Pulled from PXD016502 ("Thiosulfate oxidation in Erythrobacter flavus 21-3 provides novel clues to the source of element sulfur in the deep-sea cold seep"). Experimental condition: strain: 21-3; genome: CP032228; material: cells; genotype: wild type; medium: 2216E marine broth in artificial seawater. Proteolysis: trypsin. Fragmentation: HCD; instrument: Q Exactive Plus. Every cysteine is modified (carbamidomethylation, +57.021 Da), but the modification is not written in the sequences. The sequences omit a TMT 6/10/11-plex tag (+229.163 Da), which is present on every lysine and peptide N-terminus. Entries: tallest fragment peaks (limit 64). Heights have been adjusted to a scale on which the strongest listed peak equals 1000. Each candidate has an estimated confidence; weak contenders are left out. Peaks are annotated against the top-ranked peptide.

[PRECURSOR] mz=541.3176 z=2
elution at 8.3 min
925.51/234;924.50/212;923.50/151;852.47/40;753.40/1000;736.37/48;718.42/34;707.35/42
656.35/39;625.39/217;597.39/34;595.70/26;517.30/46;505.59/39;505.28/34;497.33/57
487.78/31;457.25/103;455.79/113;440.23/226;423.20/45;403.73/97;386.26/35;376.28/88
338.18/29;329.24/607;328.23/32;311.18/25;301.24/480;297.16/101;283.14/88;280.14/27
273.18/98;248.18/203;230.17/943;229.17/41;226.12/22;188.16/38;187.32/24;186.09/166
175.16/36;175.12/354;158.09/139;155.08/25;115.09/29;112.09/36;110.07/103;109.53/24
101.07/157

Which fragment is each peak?
101.07: immonium Q | 112.09: immonium R-NH3 | 155.08: int(PG) | 158.09: y1-NH3 | 175.12: y1 | 186.09: int(GQ) | 226.12: int(QP) | 230.17: cleaved tag | 283.14: int(QPG) | 297.16: int(PAQ) | 301.24: a1 | 329.24: b1 | 440.23: y4-NH3 | 457.25: y4 | 497.33: b3 | 597.39: a4 | 625.39: b4 | 656.35: y6 | 736.37: y7-NH3 | 753.40: y7

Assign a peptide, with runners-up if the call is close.
VPAQPGQR
Confidence in the match: 0.98

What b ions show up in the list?
b1, b3 and b4.